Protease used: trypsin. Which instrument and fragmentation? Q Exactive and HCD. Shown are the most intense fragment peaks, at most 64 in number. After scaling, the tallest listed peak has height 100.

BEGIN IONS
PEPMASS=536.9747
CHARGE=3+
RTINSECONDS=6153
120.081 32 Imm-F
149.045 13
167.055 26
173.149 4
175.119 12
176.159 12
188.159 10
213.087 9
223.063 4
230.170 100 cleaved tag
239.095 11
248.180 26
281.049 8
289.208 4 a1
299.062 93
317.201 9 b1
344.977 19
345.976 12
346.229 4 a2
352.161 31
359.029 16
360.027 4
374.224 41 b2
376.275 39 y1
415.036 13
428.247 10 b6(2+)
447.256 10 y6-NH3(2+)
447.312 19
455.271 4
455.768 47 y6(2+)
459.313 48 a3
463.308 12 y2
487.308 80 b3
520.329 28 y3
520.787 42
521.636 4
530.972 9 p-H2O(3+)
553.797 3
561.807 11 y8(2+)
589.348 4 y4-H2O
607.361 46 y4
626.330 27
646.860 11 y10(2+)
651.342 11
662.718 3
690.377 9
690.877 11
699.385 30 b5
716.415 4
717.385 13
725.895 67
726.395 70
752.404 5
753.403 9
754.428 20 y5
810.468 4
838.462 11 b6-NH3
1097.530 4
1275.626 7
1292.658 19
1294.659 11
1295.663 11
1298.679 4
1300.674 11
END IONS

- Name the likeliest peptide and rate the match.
  (+229.16)-SGIPDRFSGSK(+229.16)
Posterior probability: 0.99
Alternative assignments: n/a

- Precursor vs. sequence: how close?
  Taking 536.9752 as the calculated m/z, the error equals -0.9 ppm.